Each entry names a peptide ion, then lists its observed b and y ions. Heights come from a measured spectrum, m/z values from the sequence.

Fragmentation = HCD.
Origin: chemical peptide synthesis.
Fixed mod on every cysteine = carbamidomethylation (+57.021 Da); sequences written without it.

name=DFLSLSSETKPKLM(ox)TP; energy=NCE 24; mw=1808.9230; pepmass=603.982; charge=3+
m/z        Int.       annotation
774.421    999        y14++
717.879    965        y13++
263.103    447        b2+
674.363    187        y12++
617.821    134        y11++
376.187    114        b3+
116.071    57         y1+
463.219    44         b4+
702.385    42         y6+
574.305    32         y10++
847.937    29         b15++
847.955    29         y15++
217.118    21         y2+
830.480    13         y7+
931.528    11         y8+
1060.571   10         y9+
797.413    8          b14++
576.303    7          b5+
415.744    6          y7++
364.154    6          y3+
END

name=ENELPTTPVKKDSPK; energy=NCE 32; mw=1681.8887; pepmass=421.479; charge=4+
m/z        Int.       annotation
449.771    999        y8++
702.414    433        y6+
373.135    334        b3+
574.320    272        y5+
331.198    258        y3+
500.295    225        y9++
898.536    219        y8+
244.166    218        y2+
399.899    185        y11+++
244.093    183        b2+
147.113    175        y1+
801.483    162        y7+
300.183    160        y8+++
446.225    159        y4+
599.346    156        y11++
550.819    135        y10++
486.219    112        b4+
401.245    84         y7++
351.711    75         y6++
287.663    22         y5++
333.866    16         y9+++
END

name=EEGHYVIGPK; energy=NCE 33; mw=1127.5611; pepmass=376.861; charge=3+
m/z        Int.       annotation
301.187    999        y3+
414.271    434        y4+
244.166    434        y2+
676.403    225        y6+
147.113    213        y1+
435.745    145        y8++
407.235    132        y7++
358.156    105        b6++
513.340    94         y5+
500.267    26         y9++
453.173    25         b4+
616.236    23         b5+
151.097    23         y3++
207.639    17         y4++
122.586    7          y2++
END

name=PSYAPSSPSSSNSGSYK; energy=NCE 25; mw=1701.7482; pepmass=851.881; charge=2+
m/z        Int.       annotation
1284.570   999        y13+
419.193    734        b4+
348.155    420        b3+
1013.453   297        y10+
642.789    229        y13++
185.092    114        b2+
1355.607   107        y14+
678.307    95         y14++
690.309    83         b7+
1100.485   74         y11+
1187.517   46         y12+
759.839    45         y15++
516.245    45         b5+
603.277    33         b6+
655.305    31         y6+
310.176    27         y2+
147.113    27         y1+
803.355    26         y16++
1518.671   25         y15+
829.369    23         y8+
742.337    22         y7+
541.262    19         y5+
1605.703   18         y16+
916.401    18         y9+
454.230    12         y4+
END

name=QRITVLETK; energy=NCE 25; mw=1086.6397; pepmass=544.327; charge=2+
m/z        Int.       annotation
248.160    999        y2+
840.494    999        b7+
147.113    252        y1+
941.541    237        b8+
711.451    207        b6+
598.367    106        b5+
377.203    78         y3+
490.287    64         y4+
471.274    55         b8++
803.487    47         y7+
420.751    43         b7++
285.167    36         b2+
690.403    24         y6+
499.299    21         b4+
356.229    19         b6++
589.356    15         y5+
398.251    11         b3+
480.298    9          y8++
299.687    8          b5++
END

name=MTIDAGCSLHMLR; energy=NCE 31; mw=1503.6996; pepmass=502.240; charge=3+
m/z        Int.       annotation
580.271    999        y10++
522.758    584        y9++
636.813    466        y11++
556.302    387        y4+
973.471    343        y8+
487.239    330        y8++
1159.535   330        y10+
756.419    326        y6+
233.095    288        b2+
419.243    242        y3+
1044.508   195        y9+
175.119    155        y1+
687.337    134        y12++
916.449    120        y7+
669.386    120        y5+
458.728    99         y7++
288.203    98         y2+
278.655    24         y4++
END